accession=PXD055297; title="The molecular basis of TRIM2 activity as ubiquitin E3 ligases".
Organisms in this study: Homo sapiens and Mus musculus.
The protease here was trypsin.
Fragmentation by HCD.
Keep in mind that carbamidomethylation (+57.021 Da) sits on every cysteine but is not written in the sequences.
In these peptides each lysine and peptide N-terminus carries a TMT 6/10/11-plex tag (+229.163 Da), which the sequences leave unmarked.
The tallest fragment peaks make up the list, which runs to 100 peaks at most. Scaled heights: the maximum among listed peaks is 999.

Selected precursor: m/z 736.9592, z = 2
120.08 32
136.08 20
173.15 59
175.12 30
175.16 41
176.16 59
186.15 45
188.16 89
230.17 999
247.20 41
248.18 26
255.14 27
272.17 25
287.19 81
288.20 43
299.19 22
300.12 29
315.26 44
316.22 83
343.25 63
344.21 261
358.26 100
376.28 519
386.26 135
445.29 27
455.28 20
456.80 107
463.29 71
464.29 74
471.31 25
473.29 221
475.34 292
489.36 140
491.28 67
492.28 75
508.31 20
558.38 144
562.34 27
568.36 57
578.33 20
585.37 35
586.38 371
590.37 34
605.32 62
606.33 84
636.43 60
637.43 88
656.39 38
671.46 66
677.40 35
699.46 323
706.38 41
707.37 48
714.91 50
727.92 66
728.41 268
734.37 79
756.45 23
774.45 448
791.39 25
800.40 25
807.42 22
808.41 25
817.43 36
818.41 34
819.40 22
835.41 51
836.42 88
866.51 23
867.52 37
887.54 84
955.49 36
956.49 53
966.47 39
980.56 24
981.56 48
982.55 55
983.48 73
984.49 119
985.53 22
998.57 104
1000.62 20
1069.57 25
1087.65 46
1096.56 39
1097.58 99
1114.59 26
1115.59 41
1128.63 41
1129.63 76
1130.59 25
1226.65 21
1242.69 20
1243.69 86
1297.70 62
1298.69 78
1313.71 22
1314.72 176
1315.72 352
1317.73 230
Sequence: GVSLLPSDVK (prob. 0.99)
PTMs: only the fixed ones | Calculated mass: 1471.9016 Da | Mass error: +1.5 ppm | Cleavages seen: 9 of 9 | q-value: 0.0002 | Observed mass: 1471.904 Da
Ions assigned: 230.17: whole tag, 376.28: y1, 774.45: y5, 586.38: b4, 699.46: b5, 475.34: y2, 473.29: b3, 558.38: a4, 386.26: b2, 998.57: b8, 358.26: a2, 887.54: y6, 287.19: b1, 671.46: a5, 568.36: b4-H2O, 1087.65: y8, 677.40: y4, 590.37: y3, 300.12: int(PSD), 445.29: a3, 980.56: b8-H2O, 756.45: y5-H2O, 1000.62: y7, 455.28: b3-H2O
Probable co-eluting peptide: NFNETFLK, charge 2, m/z 735.92; its peaks: 489.36: y2, 491.28: b2, 605.32: b3, 636.43: y3, 734.37: b4, 835.41: b5, 866.51: y5